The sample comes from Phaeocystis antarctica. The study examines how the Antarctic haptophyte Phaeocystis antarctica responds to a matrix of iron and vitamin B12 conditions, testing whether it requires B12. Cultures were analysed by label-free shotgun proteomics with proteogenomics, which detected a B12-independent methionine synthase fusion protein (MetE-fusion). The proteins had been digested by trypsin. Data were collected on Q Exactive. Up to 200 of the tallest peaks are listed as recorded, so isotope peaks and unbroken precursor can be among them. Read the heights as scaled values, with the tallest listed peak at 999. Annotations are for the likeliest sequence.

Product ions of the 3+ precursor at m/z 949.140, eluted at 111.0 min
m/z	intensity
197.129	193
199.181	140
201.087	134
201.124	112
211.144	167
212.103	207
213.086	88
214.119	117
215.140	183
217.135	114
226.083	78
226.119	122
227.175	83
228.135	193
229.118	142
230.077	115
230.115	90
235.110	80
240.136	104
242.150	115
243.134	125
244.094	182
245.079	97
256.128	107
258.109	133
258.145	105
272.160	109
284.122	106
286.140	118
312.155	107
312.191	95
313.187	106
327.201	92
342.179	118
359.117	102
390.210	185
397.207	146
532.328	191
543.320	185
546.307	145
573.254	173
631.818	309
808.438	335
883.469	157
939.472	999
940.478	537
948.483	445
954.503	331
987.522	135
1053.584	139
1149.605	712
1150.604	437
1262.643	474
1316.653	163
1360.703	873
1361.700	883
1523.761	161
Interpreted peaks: y4 at 532.33, y6 +EF at 808.44, y7 +M at 939.47, y9 +PI at 1149.61, y11 +PN at 1360.70, y12 +Y at 1523.76, b2 +TI at 215.14, b5 +DNE at 573.25, b2-H2O at 197.13, b3-H2O at 312.16, int. DNE at 359.12, y7 isotope at 940.48, y9 isotope at 1150.60, y11 isotope at 1361.70
Candidate: TIDNELEDTYKYPNPIMEFPLFR
Confidence: 0.90
Close rivals: none
Mods: none
Monoisotopic mass: 2844.3680 Da
Explained intensity: 47%
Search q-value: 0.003